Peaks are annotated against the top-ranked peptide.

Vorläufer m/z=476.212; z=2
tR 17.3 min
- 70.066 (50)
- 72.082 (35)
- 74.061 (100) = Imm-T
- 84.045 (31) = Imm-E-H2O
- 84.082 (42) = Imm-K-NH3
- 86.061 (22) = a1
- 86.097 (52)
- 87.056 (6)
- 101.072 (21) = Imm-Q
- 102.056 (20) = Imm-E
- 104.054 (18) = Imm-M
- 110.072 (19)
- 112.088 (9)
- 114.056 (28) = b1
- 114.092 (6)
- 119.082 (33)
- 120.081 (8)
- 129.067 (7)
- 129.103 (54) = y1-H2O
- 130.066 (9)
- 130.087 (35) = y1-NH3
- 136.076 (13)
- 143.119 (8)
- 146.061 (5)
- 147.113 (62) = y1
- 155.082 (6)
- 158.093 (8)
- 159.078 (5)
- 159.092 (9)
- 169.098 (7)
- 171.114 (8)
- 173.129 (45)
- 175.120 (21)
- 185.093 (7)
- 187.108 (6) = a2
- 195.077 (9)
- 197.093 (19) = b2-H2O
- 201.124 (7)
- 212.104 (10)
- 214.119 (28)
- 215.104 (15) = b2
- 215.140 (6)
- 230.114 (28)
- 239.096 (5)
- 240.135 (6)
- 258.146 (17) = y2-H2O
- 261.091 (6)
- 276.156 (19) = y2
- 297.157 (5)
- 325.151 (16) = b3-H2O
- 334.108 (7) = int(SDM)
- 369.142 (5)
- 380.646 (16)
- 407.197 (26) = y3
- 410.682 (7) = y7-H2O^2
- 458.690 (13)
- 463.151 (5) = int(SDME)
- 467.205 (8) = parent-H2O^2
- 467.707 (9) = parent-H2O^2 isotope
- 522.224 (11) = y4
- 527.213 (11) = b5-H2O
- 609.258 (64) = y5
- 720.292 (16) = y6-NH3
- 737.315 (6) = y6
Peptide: (+42.01)-ATQSDMEK, probability 0.99
PTMs: acetylation on the N-terminus; Calculated monoisotopic mass: 950.4015 Da; Source protein: EZH inhibitory protein (EZHIP, Q86X51); Protein's organism: Homo sapiens; Order not fixed by the main ion series: none

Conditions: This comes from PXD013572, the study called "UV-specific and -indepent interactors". This one is from Homo sapiens. The protease used was trypsin. Setup: Q Exactive, HCD.